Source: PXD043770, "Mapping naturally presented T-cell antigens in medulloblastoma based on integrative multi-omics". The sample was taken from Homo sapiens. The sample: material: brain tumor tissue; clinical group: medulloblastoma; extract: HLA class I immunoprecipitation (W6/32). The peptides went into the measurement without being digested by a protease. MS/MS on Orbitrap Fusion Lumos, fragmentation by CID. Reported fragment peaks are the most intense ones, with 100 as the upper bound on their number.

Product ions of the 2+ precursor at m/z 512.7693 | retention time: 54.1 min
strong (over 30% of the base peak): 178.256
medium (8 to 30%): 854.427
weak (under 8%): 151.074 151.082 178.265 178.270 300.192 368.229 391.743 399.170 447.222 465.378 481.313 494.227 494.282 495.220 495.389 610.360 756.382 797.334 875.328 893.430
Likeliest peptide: VADEELVHL 90%
Mods: none | Chemical formula: C45H73N11O16 | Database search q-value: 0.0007 | Protein match: Vacuolar protein sorting-associated protein 51 homolog (VPS51, Q9UID3) | Protein's organism: Homo sapiens | Measured neutral mass: 1023.524 Da | Residues whose order the peaks leave open: V1-A2, D3-E4
Explained peaks: 368.229: y3; 447.222: b8++; 481.313: y4; 610.360: y5; 756.382: b7; 854.427: y7; 893.430: b8